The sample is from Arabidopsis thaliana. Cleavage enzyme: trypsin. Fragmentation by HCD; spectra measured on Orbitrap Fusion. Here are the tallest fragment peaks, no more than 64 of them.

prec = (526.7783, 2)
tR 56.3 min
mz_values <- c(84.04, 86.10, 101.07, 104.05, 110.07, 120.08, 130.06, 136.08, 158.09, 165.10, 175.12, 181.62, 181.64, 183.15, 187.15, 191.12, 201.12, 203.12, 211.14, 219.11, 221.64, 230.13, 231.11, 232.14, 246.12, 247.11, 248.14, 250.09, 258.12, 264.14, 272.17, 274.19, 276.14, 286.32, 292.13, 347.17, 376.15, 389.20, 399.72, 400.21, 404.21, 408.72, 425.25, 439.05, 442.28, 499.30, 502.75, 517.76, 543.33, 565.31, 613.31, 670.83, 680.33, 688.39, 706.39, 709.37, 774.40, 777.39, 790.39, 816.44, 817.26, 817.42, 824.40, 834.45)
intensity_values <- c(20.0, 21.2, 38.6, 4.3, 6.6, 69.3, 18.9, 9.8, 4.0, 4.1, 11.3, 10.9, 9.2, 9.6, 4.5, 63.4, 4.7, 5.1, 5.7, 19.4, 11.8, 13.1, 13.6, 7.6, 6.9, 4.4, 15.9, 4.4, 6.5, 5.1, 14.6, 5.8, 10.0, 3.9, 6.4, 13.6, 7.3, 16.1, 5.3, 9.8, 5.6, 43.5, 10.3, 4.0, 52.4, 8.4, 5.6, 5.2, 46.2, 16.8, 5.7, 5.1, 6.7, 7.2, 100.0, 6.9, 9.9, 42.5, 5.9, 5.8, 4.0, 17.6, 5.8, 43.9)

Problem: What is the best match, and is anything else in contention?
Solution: AFQYTPLGR
Posterior probability: 99%

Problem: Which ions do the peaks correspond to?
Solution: imm. Q-17 = 84.04; imm. L/I = 86.10; imm. Q = 101.07; imm. F = 120.08; imm. Y = 136.08; y1-17 = 158.09; y1 = 175.12; internal PL-28 = 183.15; a2 = 191.12; internal PL = 211.14; b2 = 219.11; y4^2 = 221.64; y2 = 232.14; internal FQ-28 = 248.14; internal QY-28 = 264.14; internal FQ = 276.14; internal QY = 292.13; b3 = 347.17; y7-18^2 = 408.72; y4-17 = 425.25; y4 = 442.28; y5 = 543.33; y6 = 706.39; y7-18 = 816.44; y7-17 = 817.42; y7 = 834.45

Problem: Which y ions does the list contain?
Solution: y1, y2, y4, y5, y6 and y7.

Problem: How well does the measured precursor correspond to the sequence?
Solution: Compared with the calculated m/z (526.7798), the error amounts to -2.9 ppm.

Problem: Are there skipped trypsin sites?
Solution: Zero.